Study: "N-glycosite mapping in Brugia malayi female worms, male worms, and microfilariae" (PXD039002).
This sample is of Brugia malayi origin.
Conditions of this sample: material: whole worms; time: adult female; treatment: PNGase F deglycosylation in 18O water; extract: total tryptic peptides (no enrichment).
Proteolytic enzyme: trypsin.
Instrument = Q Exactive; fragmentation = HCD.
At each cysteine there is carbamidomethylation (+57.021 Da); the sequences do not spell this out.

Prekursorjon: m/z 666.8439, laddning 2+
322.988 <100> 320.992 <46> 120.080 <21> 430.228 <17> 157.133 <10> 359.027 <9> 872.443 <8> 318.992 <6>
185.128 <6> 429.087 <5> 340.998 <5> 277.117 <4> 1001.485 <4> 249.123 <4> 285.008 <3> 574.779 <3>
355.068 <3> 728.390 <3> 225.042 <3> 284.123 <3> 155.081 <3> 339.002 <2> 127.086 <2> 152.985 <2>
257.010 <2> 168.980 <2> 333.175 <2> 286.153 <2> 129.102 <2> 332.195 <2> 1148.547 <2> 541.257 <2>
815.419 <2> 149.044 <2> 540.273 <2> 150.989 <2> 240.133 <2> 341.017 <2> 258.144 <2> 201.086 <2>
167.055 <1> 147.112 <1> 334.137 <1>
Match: ALFEGSGLQPGEK (confidence 0.99)
Elemental formula: C59H93N15O20 | Theoretical neutral mass: 1331.6721 Da | Error: +0.8 ppm | Share of listed intensity explained: 30% | Cleavages seen: 8 of 12 | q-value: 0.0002 | Protein match: V-type proton ATPase subunit (Bma-vha-16, A0A1I9G668) | Location: 302-314 | Organism: Brugia malayi | Order taken from the database: A1-L2, G7-Q9, G11-E12
Annotation: immonium F (120.080) | y1-H2O (129.102) | y1 (147.112) | a2 (157.133) | b2 (185.128) | y2-H2O (258.144) | int PGE (284.123) | b3 (332.195) | y3 (333.175) | int FEG (334.137) | y4 (430.228) | y5-H2O (540.273) | y5-NH3 (541.257) | y11(2+) (574.779) | y7 (728.390) | y8 (815.419) | y9 (872.443) | y10 (1001.485) | y11 (1148.547)